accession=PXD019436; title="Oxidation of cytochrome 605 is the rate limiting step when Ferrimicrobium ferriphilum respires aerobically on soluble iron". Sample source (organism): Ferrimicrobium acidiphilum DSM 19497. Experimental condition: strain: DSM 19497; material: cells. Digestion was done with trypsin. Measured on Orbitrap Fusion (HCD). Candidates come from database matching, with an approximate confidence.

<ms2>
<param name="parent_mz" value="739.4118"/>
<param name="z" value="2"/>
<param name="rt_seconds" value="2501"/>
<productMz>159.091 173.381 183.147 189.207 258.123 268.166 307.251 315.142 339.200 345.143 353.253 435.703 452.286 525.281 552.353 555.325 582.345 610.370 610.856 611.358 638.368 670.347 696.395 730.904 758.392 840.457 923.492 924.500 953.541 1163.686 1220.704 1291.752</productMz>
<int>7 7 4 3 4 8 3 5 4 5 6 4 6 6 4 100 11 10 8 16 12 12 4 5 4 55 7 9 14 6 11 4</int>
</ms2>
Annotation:
  555.325 y5
  840.457 y8
  953.541 y9
  638.368 b6
  670.347 y6
  582.345 y11++
  1220.704 y12
  610.370 a6
  610.856 y12++
  268.166 int(GPL)
  159.091 W immonium
  923.492 b9
  1163.686 y11
  525.281 b5
  730.904 parent-NH3++
  315.142 b3
  339.200 int(AGPL)
  1291.752 y13
  258.123 b2
Candidates:
- WAGPLLGLDPPVSR	99%
Mods: none
Backbone bonds with an ion: 7 of 13
Taxon: Ferrimicrobium acidiphilum
Order taken from the database: P4-L5, G7-L8, P10-R14